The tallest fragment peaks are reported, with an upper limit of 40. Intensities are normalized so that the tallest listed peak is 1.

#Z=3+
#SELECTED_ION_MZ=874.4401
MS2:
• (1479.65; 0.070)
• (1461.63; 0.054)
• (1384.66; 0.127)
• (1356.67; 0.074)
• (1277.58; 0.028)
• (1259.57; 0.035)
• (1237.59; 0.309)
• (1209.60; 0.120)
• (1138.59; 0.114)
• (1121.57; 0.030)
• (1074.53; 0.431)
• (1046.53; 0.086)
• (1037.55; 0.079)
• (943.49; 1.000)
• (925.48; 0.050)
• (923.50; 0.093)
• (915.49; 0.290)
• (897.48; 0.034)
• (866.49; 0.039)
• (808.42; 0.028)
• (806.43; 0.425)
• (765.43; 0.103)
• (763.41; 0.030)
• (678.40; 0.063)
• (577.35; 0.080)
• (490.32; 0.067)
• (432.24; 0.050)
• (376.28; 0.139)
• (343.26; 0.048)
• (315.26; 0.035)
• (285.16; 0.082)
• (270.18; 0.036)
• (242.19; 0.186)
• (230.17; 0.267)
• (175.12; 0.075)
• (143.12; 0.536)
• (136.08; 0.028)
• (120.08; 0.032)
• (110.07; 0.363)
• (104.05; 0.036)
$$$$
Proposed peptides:
  (+229.16)-IFNSDHMYFVTNGTSTSNK(+229.16) (confidence 99%)
Chemical formula: C110[13C]8H179N27[15N]2O36S
Theoretical neutral mass: 2620.2997 Da
Matched intensity: 78%
Backbone bonds with an ion: 15 of 18
Taxon: Cupriavidus necator
Measured neutral mass: 2620.298 Da
Fragment ions: y1 +K(+229.16) = 376.28 | y3 +SN = 577.35 | y4 +T = 678.40 | y5 +S = 765.43 | y6 +T = 866.49 | y7 +G = 923.50 | y8 +N = 1037.55 | y9 +T = 1138.59 | b1 +(+229.16)-I = 343.26 | b2 +F = 490.32 | b5 +NSD = 806.43 | b6 +H = 943.49 | b7 +M = 1074.53 | b8 +Y = 1237.59 | b9 +F = 1384.66 | y9-17 = 1121.57 | b6-18 = 925.48 | a1 = 315.26 | a6 = 915.49 | a7 = 1046.53 | a8 = 1209.60 | a9 = 1356.67 | immonium M = 104.05 | immonium H = 110.07 | immonium F = 120.08 | immonium Y = 136.08 | cleaved tag = 230.17

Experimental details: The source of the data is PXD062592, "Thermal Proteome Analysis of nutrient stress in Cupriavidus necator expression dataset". The sample originates from Cupriavidus necator H16. Experimental condition: strain: H16; material: cells. enzyme=trypsin. MS/MS acquired on Q Exactive. Charge deconvolution was applied to those fragments whose charge was readable.